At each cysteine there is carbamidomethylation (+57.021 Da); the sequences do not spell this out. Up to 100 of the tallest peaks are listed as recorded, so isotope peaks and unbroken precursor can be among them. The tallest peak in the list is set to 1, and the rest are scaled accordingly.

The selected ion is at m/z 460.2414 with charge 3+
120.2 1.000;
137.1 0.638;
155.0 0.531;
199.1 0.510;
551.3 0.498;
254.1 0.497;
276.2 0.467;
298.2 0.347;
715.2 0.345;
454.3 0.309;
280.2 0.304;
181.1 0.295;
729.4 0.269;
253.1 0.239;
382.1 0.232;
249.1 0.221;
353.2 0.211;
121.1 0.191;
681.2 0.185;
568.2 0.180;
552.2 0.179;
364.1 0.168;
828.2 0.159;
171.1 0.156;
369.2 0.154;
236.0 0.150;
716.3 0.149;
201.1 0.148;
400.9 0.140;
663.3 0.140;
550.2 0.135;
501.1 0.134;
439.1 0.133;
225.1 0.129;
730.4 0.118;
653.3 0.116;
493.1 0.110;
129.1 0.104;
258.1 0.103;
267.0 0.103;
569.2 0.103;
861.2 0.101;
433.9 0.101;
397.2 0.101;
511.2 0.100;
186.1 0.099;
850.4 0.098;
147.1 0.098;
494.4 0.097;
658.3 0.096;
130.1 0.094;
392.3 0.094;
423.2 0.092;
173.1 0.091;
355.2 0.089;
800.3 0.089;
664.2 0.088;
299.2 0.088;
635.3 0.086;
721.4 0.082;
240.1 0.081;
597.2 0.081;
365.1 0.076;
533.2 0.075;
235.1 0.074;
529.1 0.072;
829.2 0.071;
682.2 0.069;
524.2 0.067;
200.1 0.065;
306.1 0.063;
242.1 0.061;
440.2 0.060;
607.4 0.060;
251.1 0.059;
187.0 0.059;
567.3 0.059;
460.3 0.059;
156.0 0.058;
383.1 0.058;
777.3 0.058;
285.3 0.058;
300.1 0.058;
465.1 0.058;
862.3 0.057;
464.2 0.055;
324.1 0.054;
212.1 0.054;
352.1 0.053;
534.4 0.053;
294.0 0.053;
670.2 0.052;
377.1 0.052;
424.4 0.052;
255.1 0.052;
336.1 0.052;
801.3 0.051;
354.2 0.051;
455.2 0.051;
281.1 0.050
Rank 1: FEDHEGLPTVVK[Label:13C(6)15N(2)], almost certain, 99%
Elemental formula: C56[13C]6H95N13[15N]2O20 | Precursor mass error: +0.3 ppm | Matched intensity: 41% | Bond coverage: 8 of 11 | Source protein: Cysteine--tRNA ligase, cytoplasmic (CARS1, P49589) | Taxon: Homo sapiens | Residues whose order the peaks leave open: F1-H4
What each peak is: 120.2: imm F | 137.1: y1-18 | 155.0: y1 | 551.3: y5 | 254.1: y2 | 276.2: y5^2 | 715.2: b6 | 454.3: y4 | 249.1: a2 | 353.2: y3 | 552.2: y5 M+1 | 364.1: a3 | 828.2: b7 | 716.3: b6 M+1 | 850.4: y8 | 658.3: b5 | 721.4: y7 | 529.1: b4 | 829.2: b7 M+1 | 354.2: y3 M+1 | 455.2: y4 M+1

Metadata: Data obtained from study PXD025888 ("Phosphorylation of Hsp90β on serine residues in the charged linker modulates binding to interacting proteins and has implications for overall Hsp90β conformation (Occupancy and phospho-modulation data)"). This sample is of Homo sapiens origin. Data were collected on Orbitrap Fusion. MS2 resolution: low (0.5 m/z tolerance).